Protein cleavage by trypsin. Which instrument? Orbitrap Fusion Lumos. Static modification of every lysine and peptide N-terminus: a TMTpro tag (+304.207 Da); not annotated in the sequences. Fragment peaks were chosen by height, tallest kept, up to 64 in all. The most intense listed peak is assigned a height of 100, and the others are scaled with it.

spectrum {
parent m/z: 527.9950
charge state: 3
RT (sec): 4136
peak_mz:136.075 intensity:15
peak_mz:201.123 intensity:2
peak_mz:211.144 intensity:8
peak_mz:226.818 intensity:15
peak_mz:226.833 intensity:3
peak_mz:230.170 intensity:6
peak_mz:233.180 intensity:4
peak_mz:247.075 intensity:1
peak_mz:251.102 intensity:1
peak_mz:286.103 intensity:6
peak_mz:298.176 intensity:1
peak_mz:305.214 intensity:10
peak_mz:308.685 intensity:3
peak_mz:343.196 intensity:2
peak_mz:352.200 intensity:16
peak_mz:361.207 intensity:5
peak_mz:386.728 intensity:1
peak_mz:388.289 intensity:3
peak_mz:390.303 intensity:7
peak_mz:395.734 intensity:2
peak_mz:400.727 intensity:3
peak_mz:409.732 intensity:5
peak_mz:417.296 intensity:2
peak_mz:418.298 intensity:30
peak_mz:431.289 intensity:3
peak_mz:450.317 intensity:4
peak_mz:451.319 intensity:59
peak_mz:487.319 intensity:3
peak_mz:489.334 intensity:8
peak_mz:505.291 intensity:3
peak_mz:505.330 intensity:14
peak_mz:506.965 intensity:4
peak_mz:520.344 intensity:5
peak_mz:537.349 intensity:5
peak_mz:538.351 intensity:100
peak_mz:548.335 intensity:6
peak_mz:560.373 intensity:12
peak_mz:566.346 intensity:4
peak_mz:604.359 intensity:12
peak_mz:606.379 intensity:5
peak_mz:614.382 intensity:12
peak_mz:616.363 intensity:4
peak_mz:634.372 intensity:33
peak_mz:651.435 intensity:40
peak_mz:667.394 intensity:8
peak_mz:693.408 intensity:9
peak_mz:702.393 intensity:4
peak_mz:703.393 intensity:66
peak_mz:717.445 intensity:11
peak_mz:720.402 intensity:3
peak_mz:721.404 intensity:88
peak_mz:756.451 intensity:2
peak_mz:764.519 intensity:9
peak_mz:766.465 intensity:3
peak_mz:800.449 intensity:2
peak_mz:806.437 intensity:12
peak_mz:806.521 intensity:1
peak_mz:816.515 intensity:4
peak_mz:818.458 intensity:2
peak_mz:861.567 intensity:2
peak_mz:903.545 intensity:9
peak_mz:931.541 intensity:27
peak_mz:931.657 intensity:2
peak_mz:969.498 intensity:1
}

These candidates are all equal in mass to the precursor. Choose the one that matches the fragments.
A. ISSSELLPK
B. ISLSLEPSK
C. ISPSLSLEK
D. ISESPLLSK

Select D (ISESPLLSK).

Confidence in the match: very high
Ion assignments: 201.123 -> LS internal | 211.144 -> PL internal | 298.176 -> SPL internal | 305.214 -> tag ion | 390.303 -> a1 | 418.298 -> b1 | 431.289 -> y5(2+) | 451.319 -> y1 | 487.319 -> b2-H2O | 505.330 -> b2 | 520.344 -> y2-H2O | 538.351 -> y2 | 606.379 -> a3 | 616.363 -> b3-H2O | 634.372 -> b3 | 651.435 -> y3 | 693.408 -> a4 | 703.393 -> b4-H2O | 721.404 -> b4 | 764.519 -> y4 | 800.449 -> b5-H2O | 818.458 -> b5 | 861.567 -> y5 | 903.545 -> a6 | 931.541 -> b6